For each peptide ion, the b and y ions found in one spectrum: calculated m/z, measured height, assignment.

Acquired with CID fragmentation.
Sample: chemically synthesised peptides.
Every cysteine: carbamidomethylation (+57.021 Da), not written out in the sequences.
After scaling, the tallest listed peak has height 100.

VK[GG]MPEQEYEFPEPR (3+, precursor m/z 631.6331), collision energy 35
1395.62(2) = b10 / 1248.56(5) = b9 / 1119.51(2) = b8 / 1066.48(3) = y8 / 956.45(14) = b7 / 937.44(11) = y7 / 827.41(6) = b6 / 811.36(18) = b12^2 /
776.34(19) = y12^2 / 774.38(35) = y6 / 746.84(5) = b11^2 / 710.82(14) = y11^2 / 699.35(50) = b5 / 698.32(52) = b10^2 / 645.34(52) = y5 / 624.78(5) = b9^2 /
597.77(5) = y9^2 / 570.31(1) = b4 / 560.26(41) = b8^2 / 533.75(2) = y8^2 / 498.27(100) = y4 / 478.73(19) = b7^2 / 473.25(17) = b3 / 469.22(13) = y7^2 /
414.21(5) = b6^2 / 401.21(5) = y3 / 387.69(1) = y6^2 / 342.21(15) = b2 / 323.17(12) = y5^2 / 272.17(15) = y2 / 249.64(8) = y4^2

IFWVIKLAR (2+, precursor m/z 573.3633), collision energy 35
1032.64(4) = y8 / 971.61(13) = b8 / 900.57(8) = b7 / 885.57(72) = y7 / 787.49(4) = b6 / 699.49(56) = y6 / 659.39(15) = b5 / 600.42(75) = y5 /
546.31(41) = b4 / 516.82(46) = y8^2 / 487.34(54) = y4 / 486.31(25) = b8^2 / 450.79(7) = b7^2 / 447.24(33) = b3 / 443.29(100) = y7^2 / 394.25(2) = b6^2 /
359.24(25) = y3 / 350.25(2) = y6^2 / 300.71(2) = y5^2 / 261.16(17) = b2 / 246.16(5) = y2 / 244.17(4) = y4^2 / 175.12(7) = y1

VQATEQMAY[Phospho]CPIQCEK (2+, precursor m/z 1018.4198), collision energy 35
1889.73(3) = b15 / 1808.71(4) = y14 / 1760.68(3) = b14 / 1737.67(7) = y13 / 1636.62(5) = y12 / 1600.65(11) = b13 / 1507.58(3) = y11 / 1472.59(24) = b12 /
1379.52(42) = y10 / 1262.46(32) = b10 / 1248.48(71) = y9 / 1177.44(70) = y8 / 1102.43(40) = b9 / 968.89(4) = y15^2 / 934.41(100) = y7 / 904.86(15) = y14^2 /
869.34(7) = y13^2 / 859.40(22) = b8 / 818.81(3) = y12^2 / 788.36(22) = b7 / 774.38(94) = y6 / 754.29(5) = y11^2 / 690.26(2) = y10^2 / 677.33(3) = y5 /
657.32(10) = b6 / 624.74(2) = y9^2 / 564.24(36) = y4 / 529.26(5) = b5 / 436.19(19) = y3 / 400.22(5) = b4 / 299.17(2) = b3

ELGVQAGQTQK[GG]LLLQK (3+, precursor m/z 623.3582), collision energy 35
856.56(2) = y6 / 813.47(26) = y14^2 / 797.45(1) = b14^2 / 784.96(2) = y13^2 / 735.43(77) = y12^2 / 671.40(100) = y11^2 / 635.88(30) = y10^2 / 614.42(7) = y5 /
607.37(2) = y9^2 / 598.32(3) = b6 / 543.34(19) = y8^2 / 527.28(1) = b5 / 501.34(6) = y4 / 492.81(4) = y7^2 / 428.78(6) = y6^2 / 399.22(2) = b4 /
388.26(5) = y3 / 275.17(1) = y2 / 243.13(2) = b2

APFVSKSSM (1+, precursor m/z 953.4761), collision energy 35
882.44(9) = y8 / 804.43(59) = b8 / 785.39(21) = y7 / 717.39(62) = b7 / 638.32(36) = y6 / 630.36(100) = b6 / 539.25(43) = y5 / 502.27(40) = b5 /
452.22(19) = y4 / 415.23(35) = b4 / 316.17(16) = b3

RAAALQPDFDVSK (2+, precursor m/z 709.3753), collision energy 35
1271.64(20) = b12 / 1261.64(5) = y12 / 1190.61(1) = y11 / 1184.61(57) = b11 / 1119.57(3) = y10 / 1085.54(88) = b10 / 970.51(13) = b9 / 823.44(79) = b8 /
807.39(49) = y7 / 636.32(4) = b12^2 / 631.32(1) = y12^2 / 611.36(100) = b6 / 595.31(53) = y5 / 592.81(3) = b11^2 / 543.27(4) = b10^2 / 483.30(12) = b5 /
448.24(7) = y4 / 370.22(4) = b4 / 333.21(26) = y3 / 234.14(14) = y2

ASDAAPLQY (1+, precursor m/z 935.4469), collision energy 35
777.38(1) = y7 / 754.37(35) = b8 / 662.35(2) = y6 / 626.31(10) = b7 / 591.31(17) = y5 / 520.28(100) = y4 / 416.18(2) = b5 / 310.14(5) = y2

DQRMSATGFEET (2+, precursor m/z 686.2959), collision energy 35
1252.53(3) = b11 / 1128.50(8) = y10 / 1123.48(46) = b10 / 994.44(61) = b9 / 972.40(9) = y9 / 847.37(16) = b8 / 841.36(10) = y8 / 790.35(53) = b7 /
754.33(13) = y7 / 689.30(17) = b6 / 628.78(10) = y11^2 / 626.77(100) = b11^2 / 618.27(62) = b5 / 582.24(19) = y5 / 564.75(30) = y10^2 / 562.25(14) = b10^2 /
531.23(17) = b4 / 525.22(8) = y4 / 497.72(7) = b9^2 / 400.19(10) = b3 / 378.15(10) = y3 / 249.11(5) = y2 / 244.09(2) = b2